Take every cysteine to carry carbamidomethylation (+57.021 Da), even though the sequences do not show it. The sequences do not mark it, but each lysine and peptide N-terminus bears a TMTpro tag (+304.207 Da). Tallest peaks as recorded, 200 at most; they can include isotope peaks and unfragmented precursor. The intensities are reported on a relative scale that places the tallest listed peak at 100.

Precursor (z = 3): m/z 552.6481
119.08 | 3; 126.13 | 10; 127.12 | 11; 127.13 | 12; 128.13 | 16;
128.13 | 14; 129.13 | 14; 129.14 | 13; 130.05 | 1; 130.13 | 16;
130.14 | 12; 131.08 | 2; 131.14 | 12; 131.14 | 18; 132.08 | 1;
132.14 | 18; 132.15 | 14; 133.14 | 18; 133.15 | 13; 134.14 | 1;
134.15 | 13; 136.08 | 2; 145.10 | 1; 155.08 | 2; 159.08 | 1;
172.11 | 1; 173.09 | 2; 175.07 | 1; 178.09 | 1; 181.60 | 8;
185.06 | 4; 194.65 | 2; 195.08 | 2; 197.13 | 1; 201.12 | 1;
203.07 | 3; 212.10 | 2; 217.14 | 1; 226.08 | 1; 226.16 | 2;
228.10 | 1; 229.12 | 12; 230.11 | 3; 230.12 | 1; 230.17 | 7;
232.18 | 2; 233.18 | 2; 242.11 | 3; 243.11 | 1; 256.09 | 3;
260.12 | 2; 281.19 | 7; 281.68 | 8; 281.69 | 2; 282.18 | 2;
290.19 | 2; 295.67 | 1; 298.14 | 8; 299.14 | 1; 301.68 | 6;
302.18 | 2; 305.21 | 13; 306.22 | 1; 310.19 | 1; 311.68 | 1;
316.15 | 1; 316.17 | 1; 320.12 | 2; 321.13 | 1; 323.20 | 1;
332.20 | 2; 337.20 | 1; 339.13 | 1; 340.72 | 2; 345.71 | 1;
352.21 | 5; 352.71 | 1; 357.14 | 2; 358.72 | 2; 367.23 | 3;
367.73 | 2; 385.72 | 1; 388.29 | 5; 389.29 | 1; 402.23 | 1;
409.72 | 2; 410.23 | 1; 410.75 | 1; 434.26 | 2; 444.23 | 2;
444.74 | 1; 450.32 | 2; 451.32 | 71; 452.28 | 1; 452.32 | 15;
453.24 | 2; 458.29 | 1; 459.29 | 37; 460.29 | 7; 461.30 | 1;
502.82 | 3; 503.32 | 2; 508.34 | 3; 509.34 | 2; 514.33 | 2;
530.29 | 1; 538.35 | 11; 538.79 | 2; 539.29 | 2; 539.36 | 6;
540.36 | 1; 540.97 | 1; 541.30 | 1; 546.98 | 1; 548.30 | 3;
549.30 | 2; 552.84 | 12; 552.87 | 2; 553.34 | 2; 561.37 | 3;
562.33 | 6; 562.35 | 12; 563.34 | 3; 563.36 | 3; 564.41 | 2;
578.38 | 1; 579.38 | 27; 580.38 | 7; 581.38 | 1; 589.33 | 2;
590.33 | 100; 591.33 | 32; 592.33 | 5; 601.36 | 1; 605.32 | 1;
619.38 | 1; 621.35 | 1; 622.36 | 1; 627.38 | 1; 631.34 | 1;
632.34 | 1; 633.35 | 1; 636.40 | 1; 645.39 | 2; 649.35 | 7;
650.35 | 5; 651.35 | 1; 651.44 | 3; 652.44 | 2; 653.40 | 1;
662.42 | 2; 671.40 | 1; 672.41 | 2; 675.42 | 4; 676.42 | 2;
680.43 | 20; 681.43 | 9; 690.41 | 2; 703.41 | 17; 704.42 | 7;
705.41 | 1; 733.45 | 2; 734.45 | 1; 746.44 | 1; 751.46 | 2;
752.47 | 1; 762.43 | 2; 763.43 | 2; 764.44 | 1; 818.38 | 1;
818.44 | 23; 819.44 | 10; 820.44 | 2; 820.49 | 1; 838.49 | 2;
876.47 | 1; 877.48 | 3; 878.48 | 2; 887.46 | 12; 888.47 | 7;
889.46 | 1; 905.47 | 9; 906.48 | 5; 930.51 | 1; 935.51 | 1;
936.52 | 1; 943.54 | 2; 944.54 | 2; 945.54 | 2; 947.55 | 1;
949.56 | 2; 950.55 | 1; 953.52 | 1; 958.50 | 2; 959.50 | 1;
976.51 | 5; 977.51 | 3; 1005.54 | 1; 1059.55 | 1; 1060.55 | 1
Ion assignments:
451.32	y1 +K
226.16	y1²⁺
579.38	y2 +Q
290.19	y2²⁺
680.43	y3 +T
340.72	y3²⁺
751.46	y4 +A
838.49	y5 +S
953.52	y6 +D
459.29	b2 +PG
590.33	b3 +M
703.41	b4 +I
818.44	b5 +D
905.47	b6 +S
976.51	b7 +A
561.37	y2-H2O
562.35	y2-NH3
281.68	y2-NH3²⁺
662.42	y3-H2O
332.20	y3-NH3²⁺
733.45	y4-H2O
367.23	y4-H2O²⁺
820.49	y5-H2O
410.75	y5-H2O²⁺
935.51	y6-H2O
887.46	b6-H2O
958.50	b7-H2O
1059.55	b8-H2O
562.33	a3
675.42	a4
877.48	a6
131.08	int(SA-CO)
145.10	int(AT-CO)
155.08	int(AT-H2O)
159.08	int(SA)
173.09	int(AT)
175.07	int(DS-CO)
185.06	int(DS-H2O)
201.12	int(ID-CO)
203.07	int(DS)
212.10	int(TQ-H2O)
229.12	int(ID)
230.11	int(TQ)
242.11	int(SAT-H2O)
260.12	int(SAT)
298.14	int(IDS-H2O)
316.15	int(IDS)
305.21	tag ion
126.13	tag reporter
127.12	tag reporter
127.13	tag reporter
128.13	tag reporter
128.13	tag reporter
129.13	tag reporter
129.14	tag reporter
130.13	tag reporter
130.14	tag reporter
131.14	tag reporter
131.14	tag reporter
132.14	tag reporter
132.15	tag reporter
133.14	tag reporter
133.15	tag reporter
134.14	tag reporter
134.15	tag reporter
230.12	int(ID) M+1
282.18	y2-NH3²⁺ M+1
299.14	int(IDS-H2O) M+1
306.22	tag ion M+1
367.73	y4-H2O²⁺ M+1
452.32	y1 M+1
460.29	b2 M+1
563.34	a3 M+1
563.36	y2-NH3 M+1
580.38	y2 M+1
581.38	y2 M+2
591.33	b3 M+1
592.33	b3 M+2
676.42	a4 M+1
681.43	y3 M+1
704.42	b4 M+1
705.41	b4 M+2
734.45	y4-H2O M+1
752.47	y4 M+1
819.44	b5 M+1
820.44	b5 M+2
878.48	a6 M+1
888.47	b6-H2O M+1
889.46	b6-H2O M+2
906.48	b6 M+1
936.52	y6-H2O M+1
959.50	b7-H2O M+1
977.51	b7 M+1
1060.55	b8-H2O M+1
Proposed sequence: PGMIDSATQK, 99%
Monoisotopic mass: 1654.9209 Da; Matched intensity: 78%; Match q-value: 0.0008; Protein match: Fibrinogen gamma chain (Fgg, Q8VCM7); Organism: Mus musculus; Order not fixed by the main ion series: P1-G2

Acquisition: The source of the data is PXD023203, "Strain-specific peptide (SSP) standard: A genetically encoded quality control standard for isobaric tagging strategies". The sample under study is from Mus musculus. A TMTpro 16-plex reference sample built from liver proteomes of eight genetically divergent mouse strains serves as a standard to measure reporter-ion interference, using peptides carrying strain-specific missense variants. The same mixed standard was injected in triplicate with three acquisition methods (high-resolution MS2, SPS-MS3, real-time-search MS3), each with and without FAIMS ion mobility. Digestion: trypsin. The instrument in this experiment was Orbitrap Eclipse; ions were fragmented by HCD.